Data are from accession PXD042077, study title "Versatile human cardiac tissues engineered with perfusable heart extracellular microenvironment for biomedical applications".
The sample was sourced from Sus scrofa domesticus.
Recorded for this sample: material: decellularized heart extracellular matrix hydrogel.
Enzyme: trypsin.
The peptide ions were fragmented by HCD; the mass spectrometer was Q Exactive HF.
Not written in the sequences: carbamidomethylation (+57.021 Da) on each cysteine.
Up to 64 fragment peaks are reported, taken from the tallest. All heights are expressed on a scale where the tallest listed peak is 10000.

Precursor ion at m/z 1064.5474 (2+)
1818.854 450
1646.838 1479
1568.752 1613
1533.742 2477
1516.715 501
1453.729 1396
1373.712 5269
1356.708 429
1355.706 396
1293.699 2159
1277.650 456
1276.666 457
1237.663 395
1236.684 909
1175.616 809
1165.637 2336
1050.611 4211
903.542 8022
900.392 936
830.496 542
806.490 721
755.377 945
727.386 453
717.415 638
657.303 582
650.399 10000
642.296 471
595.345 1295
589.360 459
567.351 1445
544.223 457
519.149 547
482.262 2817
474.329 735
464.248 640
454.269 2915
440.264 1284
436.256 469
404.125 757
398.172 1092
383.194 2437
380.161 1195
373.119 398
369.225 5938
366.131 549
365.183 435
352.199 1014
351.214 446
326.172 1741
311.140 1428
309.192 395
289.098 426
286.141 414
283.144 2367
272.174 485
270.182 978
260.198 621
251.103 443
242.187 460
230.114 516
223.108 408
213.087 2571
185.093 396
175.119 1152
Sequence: PDLGVLCPTGCQLQDTLLK - very high, 99%
PTMs: only the fixed ones
Formula: C91H154N24O30S2
Theoretical neutral mass: 2127.0704 Da
Error: +4.6 ppm
Backbone bonds with an ion: 13 of 18
Precursor neutral mass: 2127.080 Da
Termini: one end was not made by the enzyme
Labelled peaks:
1818.854 450 "?"
1646.838 1479 "y14"
1568.752 1613 "?"
1533.742 2477 "y13"
1516.715 501 "y13-NH3"
1453.729 1396 "?"
1373.712 5269 "y12"
1356.708 429 "y12-H2O isotope"
1355.706 396 "y12-H2O"
1293.699 2159 "?"
1277.650 456 "?"
1276.666 457 "y11"
1237.663 395 "?"
1236.684 909 "?"
1175.616 809 "y10"
1165.637 2336 "?"
1050.611 4211 "?"
903.542 8022 "?"
900.392 936 "?"
830.496 542 "y7"
806.490 721 "?"
755.377 945 "b7"
727.386 453 "a7"
717.415 638 "y6"
657.303 582 "PTGCQL internal"
650.399 10000 "?"
642.296 471 "?"
595.345 1295 "b6"
589.360 459 "y5"
567.351 1445 "a6"
544.223 457 "PTGCQ internal"
519.149 547 "?"
482.262 2817 "b5"
474.329 735 "y4"
464.248 640 "b5-H2O"
454.269 2915 "a5"
440.264 1284 "?"
436.256 469 "?"
404.125 757 "?"
398.172 1092 "?"
383.194 2437 "b4"
380.161 1195 "?"
373.119 398 "?"
369.225 5938 "?"
366.131 549 "?"
365.183 435 "b4-H2O"
352.199 1014 "?"
351.214 446 "?"
326.172 1741 "b3"
311.140 1428 "?"
309.192 395 "?"
289.098 426 "?"
286.141 414 "DLG internal"
283.144 2367 "?"
272.174 485 "?"
270.182 978 "LGV internal"
260.198 621 "y2"
251.103 443 "?"
242.187 460 "y2-H2O"
230.114 516 "?"
223.108 408 "?"
213.087 2571 "b2"
185.093 396 "a2"
175.119 1152 "?"